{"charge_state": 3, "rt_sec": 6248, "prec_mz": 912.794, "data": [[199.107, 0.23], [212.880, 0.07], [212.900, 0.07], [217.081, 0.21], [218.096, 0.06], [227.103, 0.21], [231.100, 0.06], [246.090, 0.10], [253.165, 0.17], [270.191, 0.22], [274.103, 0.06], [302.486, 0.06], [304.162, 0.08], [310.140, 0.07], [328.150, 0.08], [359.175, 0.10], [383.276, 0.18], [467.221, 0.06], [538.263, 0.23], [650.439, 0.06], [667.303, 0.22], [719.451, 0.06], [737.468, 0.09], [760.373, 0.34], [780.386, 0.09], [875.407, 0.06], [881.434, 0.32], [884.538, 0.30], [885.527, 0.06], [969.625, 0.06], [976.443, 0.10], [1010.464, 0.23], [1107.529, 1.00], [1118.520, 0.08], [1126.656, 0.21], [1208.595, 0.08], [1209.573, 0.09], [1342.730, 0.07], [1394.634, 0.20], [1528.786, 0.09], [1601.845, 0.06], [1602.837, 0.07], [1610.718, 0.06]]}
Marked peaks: 199.11 is internal TP; 217.08 is internal ES; 227.10 is internal PE; 253.17 is b2-NH3; 270.19 is b2; 274.10 is internal SEG; 304.16 is y2; 310.14 is internal ETP-H2O; 328.15 is internal ETP; 383.28 is b3; 467.22 is y3; 538.26 is y4; 650.44 is b6; 667.30 is y5; 719.45 is b7-H2O; 737.47 is b7; 780.39 is y6; 881.43 is y7; 884.54 is b8; 1010.46 is y8; 1107.53 is y9; 1126.66 is b10; 1208.60 is y10; 1342.73 is b12; 1394.63 is y12; 1528.79 is b14; 1610.72 is y14
Assignment: IRIPGLSFLESEGETPETIEAYER (0.99)
Chemical formula: C121H190N30O42; Monoisotopic mass: 2735.3654 Da; Explained intensity: 77%; Precursor neutral mass: 2735.360 Da; Residues the ladder does not order: I1-R2, P4-L6, L9-E10, S11-E12, G13-E14, E23-R24

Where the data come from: Sample: Microbacterium sp. LEw-1055. Shotgun proteomics of the bacterium Microbacterium lemovicicum Viu22 exposed to 10 µM uranyl nitrate versus an untreated control, sampled at 30 min, 4 h and 24 h. Proteins were identified against a database derived from the strain's complete genome. Recorded for this sample: strain: Viu22. The peptides come from proteins digested with trypsin. MS/MS acquired on Q Exactive HF.